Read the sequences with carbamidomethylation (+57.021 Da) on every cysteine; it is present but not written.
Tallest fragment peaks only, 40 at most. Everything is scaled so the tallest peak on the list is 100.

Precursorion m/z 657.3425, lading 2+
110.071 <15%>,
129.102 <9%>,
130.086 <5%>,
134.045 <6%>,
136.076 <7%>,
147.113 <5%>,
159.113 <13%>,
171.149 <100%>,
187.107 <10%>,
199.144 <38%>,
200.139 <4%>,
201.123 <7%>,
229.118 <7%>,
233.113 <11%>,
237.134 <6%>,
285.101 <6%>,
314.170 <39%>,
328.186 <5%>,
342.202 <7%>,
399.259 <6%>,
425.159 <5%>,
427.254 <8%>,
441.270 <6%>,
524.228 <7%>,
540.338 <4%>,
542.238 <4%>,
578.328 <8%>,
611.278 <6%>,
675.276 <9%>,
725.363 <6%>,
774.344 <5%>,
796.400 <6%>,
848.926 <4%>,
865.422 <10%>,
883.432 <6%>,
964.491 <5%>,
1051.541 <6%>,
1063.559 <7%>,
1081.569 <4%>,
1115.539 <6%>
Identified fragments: y1 +D (134.05), y2 +V (233.11), y6 (675.28), y7 +V (774.34), y10 +DLI (1115.54), b2 +VV (199.14), b3 +D (314.17), b4 +L (427.25), b5 +I (540.34), b10 (1081.57), y6-64 (611.28), y10-64 (1051.54), b10-18 (1063.56), a2 (171.15), a4 (399.26), int SV-28 (159.11), int SV (187.11), int DL-28 (201.12), int DL (229.12), int VH (237.13), int HM(+15.99) (285.10), int VDL (328.19), int DLI (342.20), int VDLI (441.27), immonium H (110.07)
First choice: VVDLIVHM(+15.99)ASVD (very high, 98%)
PTMs: oxidation on M8
Bonds covered: 7 of 11
Protein match: Glyceraldehyde-3-phosphate dehydrogenase (Cthe_0137, A3DBP9)
Taxon: Acetivibrio thermocellus
Order taken from the database: H7-S10

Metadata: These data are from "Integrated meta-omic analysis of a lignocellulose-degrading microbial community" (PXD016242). Recorded for this sample: organism: SEM1b microbial consortium (Ruminiclostridium thermocellum, Coprothermobacter proteolyticus, Methanothermobacter thermautotrophicus and others); material: cells from culture; medium: spruce cellulose medium; time: 13 h. The protease used was trypsin. Instrument: Q Exactive, HCD.